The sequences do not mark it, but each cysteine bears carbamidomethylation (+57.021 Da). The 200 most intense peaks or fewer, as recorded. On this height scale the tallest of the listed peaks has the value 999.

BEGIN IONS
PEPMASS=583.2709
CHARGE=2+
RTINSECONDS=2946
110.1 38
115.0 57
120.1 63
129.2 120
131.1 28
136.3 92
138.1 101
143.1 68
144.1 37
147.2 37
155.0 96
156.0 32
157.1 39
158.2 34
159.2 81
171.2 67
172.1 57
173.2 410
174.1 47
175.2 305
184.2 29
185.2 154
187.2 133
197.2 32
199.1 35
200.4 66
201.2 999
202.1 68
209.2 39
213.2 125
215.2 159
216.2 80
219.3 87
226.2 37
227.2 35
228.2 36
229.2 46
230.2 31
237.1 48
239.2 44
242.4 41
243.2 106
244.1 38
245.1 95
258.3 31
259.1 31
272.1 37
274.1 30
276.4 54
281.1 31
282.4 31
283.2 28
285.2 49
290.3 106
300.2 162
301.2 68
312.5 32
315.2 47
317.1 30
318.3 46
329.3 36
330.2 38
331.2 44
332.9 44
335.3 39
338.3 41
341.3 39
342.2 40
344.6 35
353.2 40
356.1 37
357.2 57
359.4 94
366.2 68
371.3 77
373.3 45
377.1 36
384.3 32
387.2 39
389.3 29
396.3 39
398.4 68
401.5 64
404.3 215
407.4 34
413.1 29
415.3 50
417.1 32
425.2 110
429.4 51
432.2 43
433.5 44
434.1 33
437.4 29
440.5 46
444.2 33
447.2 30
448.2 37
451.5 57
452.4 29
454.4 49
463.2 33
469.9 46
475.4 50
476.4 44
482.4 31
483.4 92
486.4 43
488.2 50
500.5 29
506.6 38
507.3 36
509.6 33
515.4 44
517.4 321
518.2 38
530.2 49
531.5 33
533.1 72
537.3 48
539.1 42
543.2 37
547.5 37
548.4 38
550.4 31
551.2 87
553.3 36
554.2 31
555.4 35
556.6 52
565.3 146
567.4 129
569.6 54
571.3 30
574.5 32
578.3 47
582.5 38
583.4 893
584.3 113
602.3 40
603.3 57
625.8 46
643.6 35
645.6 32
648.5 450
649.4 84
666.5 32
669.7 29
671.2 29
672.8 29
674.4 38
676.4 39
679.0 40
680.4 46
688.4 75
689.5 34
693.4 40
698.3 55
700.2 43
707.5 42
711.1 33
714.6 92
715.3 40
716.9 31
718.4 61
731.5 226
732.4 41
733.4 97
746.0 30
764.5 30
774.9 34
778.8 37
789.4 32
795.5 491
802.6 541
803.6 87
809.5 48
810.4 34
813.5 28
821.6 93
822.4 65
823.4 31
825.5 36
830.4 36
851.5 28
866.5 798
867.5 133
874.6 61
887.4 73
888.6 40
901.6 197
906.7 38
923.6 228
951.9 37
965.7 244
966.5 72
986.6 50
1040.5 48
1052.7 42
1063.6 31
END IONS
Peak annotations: a2 173.2 | y1 175.2 | b2 201.2 | y2 290.3 | b3 300.2 | b4-H2O 353.2 | b4 371.3 | y3 404.3 | y8 2+ 483.4 | y4 517.4 | y4 M+1 518.2 | y5 648.5 | b6 649.4 | y6 795.5 | y7 866.5 | y7 M+1 867.5 | y8 965.7 | y8 M+1 966.5
ID: AEVAM(ox)MLNDR, probability 0.90; or AEVAMM(ox)LNDR, probability 0.10
Calculated monoisotopic mass: 1164.5267 Da
Precursor error: +0.4 ppm
Share of listed intensity explained: 32%
Bond coverage: 8 of 9
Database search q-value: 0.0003
From protein: YbjN domain-containing protein (DR_1245, Q9RUY5)
Location: 87-96

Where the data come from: Proteins were cut into peptides with trypsin. Fragmentation was carried out by HCD. The fragment scans are low resolution (about ±0.5 m/z).